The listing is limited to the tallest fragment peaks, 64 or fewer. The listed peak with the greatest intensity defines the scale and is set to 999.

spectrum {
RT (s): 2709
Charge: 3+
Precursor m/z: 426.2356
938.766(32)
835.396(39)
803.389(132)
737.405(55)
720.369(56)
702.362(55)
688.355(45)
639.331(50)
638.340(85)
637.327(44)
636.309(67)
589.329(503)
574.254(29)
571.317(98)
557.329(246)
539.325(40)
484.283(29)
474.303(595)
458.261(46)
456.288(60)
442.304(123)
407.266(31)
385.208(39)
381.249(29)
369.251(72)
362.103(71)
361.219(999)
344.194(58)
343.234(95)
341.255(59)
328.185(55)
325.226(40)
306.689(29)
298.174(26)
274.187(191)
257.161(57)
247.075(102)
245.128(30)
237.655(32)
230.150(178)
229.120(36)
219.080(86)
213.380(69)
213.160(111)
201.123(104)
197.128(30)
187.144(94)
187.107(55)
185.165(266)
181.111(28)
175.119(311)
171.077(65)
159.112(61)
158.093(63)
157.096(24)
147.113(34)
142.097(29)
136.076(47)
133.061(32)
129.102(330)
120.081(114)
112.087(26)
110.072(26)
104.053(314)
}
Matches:
- TKLVDMDLSVR, near certain
PTMs: none; Chemical formula: C54H97N15O18S; Backbone bonds with an ion: 9 of 10; Precursor neutral mass: 1275.685 Da
Peak labels: 104.05 -> M immonium, 112.09 -> R-NH3 immonium, 158.09 -> y1-NH3, 159.11 -> int SV-CO, 175.12 -> y1, 181.11 -> y3++, 185.17 -> int LV-CO, 187.11 -> int SV, 201.12 -> int LS, 213.16 -> int LV, 219.08 -> int DM-CO, 229.12 -> int DL, 230.15 -> b2, 237.66 -> y4++, 247.08 -> int DM, 257.16 -> y2-NH3, 274.19 -> y2, 325.23 -> b3-H2O, 328.19 -> int LVD, 341.26 -> int KLV, 343.23 -> b3, 344.19 -> y3-NH3, 361.22 -> y3, 362.10 -> int DMD, 442.30 -> b4, 456.29 -> y4-H2O, 474.30 -> y4, 557.33 -> b5, 571.32 -> y5-H2O, 589.33 -> y5, 702.36 -> y6-H2O, 720.37 -> y6, 803.39 -> b7, 835.40 -> y7

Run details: The sample comes from Maribacter sp. MAR_2009_72. Sample conditions: strain: MAR_2009_72 (DSM 29384); material: cells; medium: HaHa_100V with 0.3 g/L casamino acids; treatment: galactose; dose: 2 g/L; time: harvest at OD600 0.25. Proteolysis was carried out with trypsin. These are HCD spectra acquired on Q Exactive HF.